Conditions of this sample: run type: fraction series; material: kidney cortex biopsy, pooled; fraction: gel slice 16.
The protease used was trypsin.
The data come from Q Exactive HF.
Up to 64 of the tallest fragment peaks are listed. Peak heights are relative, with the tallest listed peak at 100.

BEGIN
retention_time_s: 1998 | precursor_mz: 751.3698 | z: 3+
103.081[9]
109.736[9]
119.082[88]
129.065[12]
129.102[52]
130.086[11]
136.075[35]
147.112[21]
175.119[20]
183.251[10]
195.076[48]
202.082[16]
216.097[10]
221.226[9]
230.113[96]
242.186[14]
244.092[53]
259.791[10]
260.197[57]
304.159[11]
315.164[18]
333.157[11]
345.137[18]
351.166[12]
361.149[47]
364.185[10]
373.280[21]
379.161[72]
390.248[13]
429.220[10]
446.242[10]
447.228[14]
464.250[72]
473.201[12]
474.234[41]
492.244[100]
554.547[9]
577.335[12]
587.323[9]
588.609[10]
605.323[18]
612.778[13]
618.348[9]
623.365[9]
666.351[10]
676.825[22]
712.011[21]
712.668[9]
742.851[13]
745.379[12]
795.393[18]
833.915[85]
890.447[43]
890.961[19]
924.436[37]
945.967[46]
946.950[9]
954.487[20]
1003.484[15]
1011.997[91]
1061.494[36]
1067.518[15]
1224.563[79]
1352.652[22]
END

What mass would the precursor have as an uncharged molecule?
2251.088 Da. Working: subtract the proton mass 1.00728 from the m/z, then multiply by 3.

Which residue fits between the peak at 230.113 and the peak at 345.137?
For a gap of 115.024, the match is aspartate (D), with residue mass 115.027.

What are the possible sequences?
1) TQDQISNIKYHEEFEKSR (99%)

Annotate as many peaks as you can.
immonium Y at 136.075, y1 at 175.119, SN internal at 202.082, QD-CO internal at 216.097, b2 at 230.113, IK internal at 242.186, QD internal at 244.092, ISN internal at 315.164, b3 at 345.137, y3 at 390.248, KYH internal at 429.220, b4 at 473.201, FEKS internal at 492.244, y9++ at 612.778, y5 at 666.351, y10++ at 676.825, prec-H2O+++ at 745.379, y6 at 795.393, y13++ at 833.915, y14++ at 890.447, y7 at 924.436, y15-NH3++ at 945.967, y15++ at 954.487, y16-NH3++ at 1003.484, y16++ at 1011.997, y8 at 1061.494, y17-NH3++ at 1067.518, y9 at 1224.563, y10 at 1352.652

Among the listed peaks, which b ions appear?
b2, b3 and b4.